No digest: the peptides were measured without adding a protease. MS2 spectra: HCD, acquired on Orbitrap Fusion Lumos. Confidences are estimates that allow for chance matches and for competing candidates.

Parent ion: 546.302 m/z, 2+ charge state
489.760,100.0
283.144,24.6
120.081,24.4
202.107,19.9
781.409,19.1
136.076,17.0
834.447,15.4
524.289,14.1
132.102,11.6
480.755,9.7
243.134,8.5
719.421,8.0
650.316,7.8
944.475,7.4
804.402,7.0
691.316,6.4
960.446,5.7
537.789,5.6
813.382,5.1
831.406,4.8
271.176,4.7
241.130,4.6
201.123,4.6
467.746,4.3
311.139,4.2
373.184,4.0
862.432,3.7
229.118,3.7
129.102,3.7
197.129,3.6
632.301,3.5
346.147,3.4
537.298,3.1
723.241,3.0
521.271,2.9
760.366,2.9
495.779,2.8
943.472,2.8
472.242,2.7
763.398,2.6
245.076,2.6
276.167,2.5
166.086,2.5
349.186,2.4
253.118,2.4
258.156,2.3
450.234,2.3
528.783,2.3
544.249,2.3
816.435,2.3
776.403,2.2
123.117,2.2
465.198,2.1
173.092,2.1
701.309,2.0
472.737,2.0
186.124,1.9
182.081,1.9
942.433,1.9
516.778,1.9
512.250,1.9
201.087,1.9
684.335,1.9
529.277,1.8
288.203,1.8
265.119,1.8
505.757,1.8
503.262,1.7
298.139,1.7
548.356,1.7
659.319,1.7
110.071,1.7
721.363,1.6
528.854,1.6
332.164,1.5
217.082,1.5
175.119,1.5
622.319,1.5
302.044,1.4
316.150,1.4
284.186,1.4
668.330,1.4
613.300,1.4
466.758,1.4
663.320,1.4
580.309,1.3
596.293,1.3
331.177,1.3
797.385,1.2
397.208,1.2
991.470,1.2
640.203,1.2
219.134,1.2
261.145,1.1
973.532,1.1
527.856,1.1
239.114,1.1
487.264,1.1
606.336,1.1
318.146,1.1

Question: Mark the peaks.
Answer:
m/z 120.081: immonium F
m/z 132.102: y1+
m/z 241.130: b2-NH3+
m/z 258.156: b2+
m/z 271.176: y2-NH3+
m/z 288.203: y2+
m/z 373.184: b3+
m/z 472.242: b8-NH3++
m/z 480.755: b8++
m/z 487.264: y8-NH3++
m/z 495.779: y8++
m/z 537.298: parent-H2O++
m/z 537.789: parent-NH3++
m/z 544.249: b5+
m/z 548.356: y4+
m/z 663.320: a6+
m/z 691.316: b6+
m/z 719.421: y6+
m/z 776.403: a7+
m/z 804.402: b7+
m/z 816.435: y7-H2O+
m/z 834.447: y7+
m/z 943.472: b8-NH3+

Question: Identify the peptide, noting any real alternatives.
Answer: TRDGNFLRL
Posterior probability: 99%
Another precursor seems to contribute: FYGKYTAEI, 2+, precursor 546.27. Ions: y2+ 261.145, b2+ 311.139, y5+ 596.293, b5+ 659.319, b6+ 760.366, y7+ 781.409, b7+ 831.406, y8+ 944.475, b8+ 960.446